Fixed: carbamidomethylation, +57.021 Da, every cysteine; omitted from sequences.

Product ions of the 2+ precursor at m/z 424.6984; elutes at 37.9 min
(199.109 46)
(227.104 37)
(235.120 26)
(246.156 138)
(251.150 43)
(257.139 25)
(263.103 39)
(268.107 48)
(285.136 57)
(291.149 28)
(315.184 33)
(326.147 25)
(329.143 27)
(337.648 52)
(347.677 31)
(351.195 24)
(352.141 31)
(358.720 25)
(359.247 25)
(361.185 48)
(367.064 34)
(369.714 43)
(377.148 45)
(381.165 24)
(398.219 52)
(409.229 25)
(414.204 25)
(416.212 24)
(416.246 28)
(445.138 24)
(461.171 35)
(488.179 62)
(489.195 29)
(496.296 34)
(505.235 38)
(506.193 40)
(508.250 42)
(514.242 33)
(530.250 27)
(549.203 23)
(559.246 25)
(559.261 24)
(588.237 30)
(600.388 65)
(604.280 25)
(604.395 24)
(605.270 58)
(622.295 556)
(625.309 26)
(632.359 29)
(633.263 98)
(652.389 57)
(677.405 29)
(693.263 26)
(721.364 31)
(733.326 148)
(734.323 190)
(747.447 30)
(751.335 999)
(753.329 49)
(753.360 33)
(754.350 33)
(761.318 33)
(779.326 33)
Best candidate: PENFDAR
Est. probability: 99%
Modifications: none
Precursor neutral mass: 847.382 Da
Specificity: one end was not made by the enzyme
Peak labels:
mz,ion
199.109,a2
227.104,b2
246.156,y2
263.103,FD internal
361.185,y3
377.148,NFD internal
508.250,y4
604.280,y5-H2O
605.270,y5-NH3
622.295,y5
733.326,y6-H2O
734.323,y6-NH3
751.335,y6

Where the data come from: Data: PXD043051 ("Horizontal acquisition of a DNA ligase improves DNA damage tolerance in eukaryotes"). The sample originates from Adineta vaga. The sample: material: whole animal soluble protein extract. Peptides were generated by digestion with trypsin. Acquisition instrument: timsTOF Pro.